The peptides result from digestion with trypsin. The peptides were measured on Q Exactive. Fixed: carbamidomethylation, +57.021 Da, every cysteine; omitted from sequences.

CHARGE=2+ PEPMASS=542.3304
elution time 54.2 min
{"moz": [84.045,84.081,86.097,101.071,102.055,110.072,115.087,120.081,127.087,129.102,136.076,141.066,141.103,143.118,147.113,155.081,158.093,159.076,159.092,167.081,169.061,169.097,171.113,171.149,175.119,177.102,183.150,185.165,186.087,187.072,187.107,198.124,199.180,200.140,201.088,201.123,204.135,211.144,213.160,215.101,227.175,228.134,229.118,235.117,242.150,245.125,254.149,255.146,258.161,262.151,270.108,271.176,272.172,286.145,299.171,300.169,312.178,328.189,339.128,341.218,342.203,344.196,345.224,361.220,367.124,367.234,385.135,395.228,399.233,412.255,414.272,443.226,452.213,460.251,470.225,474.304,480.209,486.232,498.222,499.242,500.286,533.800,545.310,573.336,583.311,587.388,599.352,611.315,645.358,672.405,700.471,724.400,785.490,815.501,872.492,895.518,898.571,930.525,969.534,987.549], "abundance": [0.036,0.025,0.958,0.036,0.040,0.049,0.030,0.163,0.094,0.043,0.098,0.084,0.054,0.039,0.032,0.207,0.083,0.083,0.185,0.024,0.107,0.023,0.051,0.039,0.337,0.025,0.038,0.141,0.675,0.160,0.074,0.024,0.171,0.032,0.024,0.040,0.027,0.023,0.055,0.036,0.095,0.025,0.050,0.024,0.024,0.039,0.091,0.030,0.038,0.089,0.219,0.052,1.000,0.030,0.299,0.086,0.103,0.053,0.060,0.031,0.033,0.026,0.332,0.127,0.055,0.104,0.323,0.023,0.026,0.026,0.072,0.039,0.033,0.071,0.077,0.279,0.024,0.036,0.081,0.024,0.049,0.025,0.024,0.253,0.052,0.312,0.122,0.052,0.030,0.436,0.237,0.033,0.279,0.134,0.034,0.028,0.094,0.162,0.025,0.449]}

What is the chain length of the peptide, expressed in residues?
Number of residues: 10.

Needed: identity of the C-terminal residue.
Arginine (R).

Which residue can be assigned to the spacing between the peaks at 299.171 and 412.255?
Delta = 113.084; match: leucine or isoleucine (L/I) (residue mass 113.084).

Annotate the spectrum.
y1 = 175.119, y3 = 345.224, y4 = 460.251, y5 = 573.336, y6 = 672.405, y7 = 785.490, y8 = 898.571, b2 = 186.087, b3 = 299.171, b4 = 412.255, y4-NH3 = 443.226, y6-NH3++ = 328.189, b2-NH3 = 169.061, b4-NH3 = 395.228, a2 = 158.093, a3 = 271.176, internal-NLL = 341.218, imm. L/I = 86.097

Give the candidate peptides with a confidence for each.
ANLLVLDGLR (confident)

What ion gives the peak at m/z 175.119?
m/z 175.119 is labelled y1, which refers to the last residue (R), charge 1+.

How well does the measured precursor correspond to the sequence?
The error is +1.3 ppm relative to the theoretical m/z of 542.3297.

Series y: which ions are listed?
y1, y3, y4, y5, y6, y7 and y8.